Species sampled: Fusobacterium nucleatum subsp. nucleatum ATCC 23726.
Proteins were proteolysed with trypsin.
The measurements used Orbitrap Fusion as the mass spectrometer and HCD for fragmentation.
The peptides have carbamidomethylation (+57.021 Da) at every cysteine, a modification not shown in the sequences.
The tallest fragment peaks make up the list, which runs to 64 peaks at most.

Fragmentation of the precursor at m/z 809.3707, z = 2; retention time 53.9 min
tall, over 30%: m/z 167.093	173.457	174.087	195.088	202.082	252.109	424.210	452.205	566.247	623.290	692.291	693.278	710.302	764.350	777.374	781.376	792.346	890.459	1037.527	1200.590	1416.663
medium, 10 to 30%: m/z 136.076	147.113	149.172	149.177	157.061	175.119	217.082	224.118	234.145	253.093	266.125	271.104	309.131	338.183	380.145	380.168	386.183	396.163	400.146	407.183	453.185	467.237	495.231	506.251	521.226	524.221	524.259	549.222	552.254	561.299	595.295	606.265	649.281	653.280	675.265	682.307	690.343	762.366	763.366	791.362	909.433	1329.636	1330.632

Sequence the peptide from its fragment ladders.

The neutral mass is 1616.727 Da for the 2+ precursor at m/z 809.3707.

y ladder, read from the C-terminal end, beginning with water plus a proton (19.018):
y1 147.113: +128.095 = K
y 561.299: +414.186 = residues not identified by this step
y 690.343: +129.044 = E
y 777.374: +87.031 = S
y 890.459: +113.085 = L/I
y 1037.527: +147.068 = F
y 1200.590: +163.063 = Y
y 1329.636: +129.046 = E
y 1416.663: +87.027 = S
Step from the last y ion to MH+: 201.07 = a gap, perhaps N + S

Putting the steps together: [201.07]SEYFLSE[414.186]K. This is not a full sequence. Mass does not tell L from I, so L stands for either.

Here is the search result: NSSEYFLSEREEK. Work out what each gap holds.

NS accounts for the 201.07 gap (calc. 201.075).
REE accounts for the 414.186 gap (calc. 414.186).
Whole peptide: calculated 1616.732 Da, measured 1616.727.

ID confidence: secure
Peaks accounted for:
- y(8), 1037.527
- b(2), 202.082
- y(7), 890.459
- y(6), 777.374
- y(9), 1200.590
- a(2), 174.087
- y(11), 1416.663
- b(4)-H2O, 400.146
- b(3)-H2O, 271.104
- imm(Y), 136.076
- y(1), 147.113
- y(10) M+1, 1330.632
- y(10), 1329.636
- y(5), 690.343
- SEY internal, 380.145
- y(4), 561.299